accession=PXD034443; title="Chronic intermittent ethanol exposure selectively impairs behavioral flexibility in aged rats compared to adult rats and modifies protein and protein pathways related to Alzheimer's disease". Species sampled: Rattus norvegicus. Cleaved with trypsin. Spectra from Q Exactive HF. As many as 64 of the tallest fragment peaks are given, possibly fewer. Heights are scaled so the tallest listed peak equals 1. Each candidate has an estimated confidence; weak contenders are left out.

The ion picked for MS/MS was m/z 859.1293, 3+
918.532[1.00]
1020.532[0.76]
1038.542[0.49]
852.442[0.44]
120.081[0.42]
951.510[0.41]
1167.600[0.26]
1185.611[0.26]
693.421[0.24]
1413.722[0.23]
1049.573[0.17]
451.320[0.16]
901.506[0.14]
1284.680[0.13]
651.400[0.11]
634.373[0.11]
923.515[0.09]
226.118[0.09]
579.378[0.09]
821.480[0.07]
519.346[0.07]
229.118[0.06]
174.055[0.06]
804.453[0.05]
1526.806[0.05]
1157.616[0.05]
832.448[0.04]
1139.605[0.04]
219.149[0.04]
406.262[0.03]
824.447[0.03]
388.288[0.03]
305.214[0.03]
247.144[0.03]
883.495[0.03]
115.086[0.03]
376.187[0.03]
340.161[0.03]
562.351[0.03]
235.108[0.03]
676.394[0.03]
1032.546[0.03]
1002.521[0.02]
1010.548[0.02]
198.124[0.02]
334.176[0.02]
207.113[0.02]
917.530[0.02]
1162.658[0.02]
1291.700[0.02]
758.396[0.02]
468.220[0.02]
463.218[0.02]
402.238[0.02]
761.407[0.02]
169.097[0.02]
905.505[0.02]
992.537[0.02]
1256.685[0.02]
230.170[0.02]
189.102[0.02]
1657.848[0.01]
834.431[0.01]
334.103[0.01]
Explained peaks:
120.081 imm(F)
198.124 PQ-CO internal
207.113 SF-CO internal
219.149 FV-CO internal
226.118 PQ internal
229.118 ID internal
235.108 SF internal
247.144 FV internal
305.214 intact tag
334.103 DW[Dioxidation] internal
334.176 VSF internal
340.161 PQN internal
376.187 FVE internal
406.262 b1
451.320 y1
463.218 SFVE internal
468.220 PQNQ internal
519.346 b2
562.351 y2-NH3
579.378 y2
634.373 b3
676.394 y3-NH3
693.421 y3
804.453 y4-NH3
821.480 y4
824.447 a4
834.431 b4-H2O
852.442 b4
901.506 y5-NH3
918.532 y5
923.515 a5
951.510 b5
1010.548 a6
1020.532 b6-H2O
1032.546 y6-NH3
1038.542 b6
1049.573 y6
1157.616 a7
1162.658 y7
1167.600 b7-H2O
1185.611 b7
1256.685 a8
1284.680 b8
1291.700 y8
1413.722 b9
1526.806 b10
1657.848 b11
Rank 1: [TMTpro]-TIDW[Dioxidation]VSFVEIMPQNQK[TMTpro] (90%)
Explained intensity: 92%
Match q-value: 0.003
Precursor neutral mass: 2574.366 Da
Stretches of unproven order: none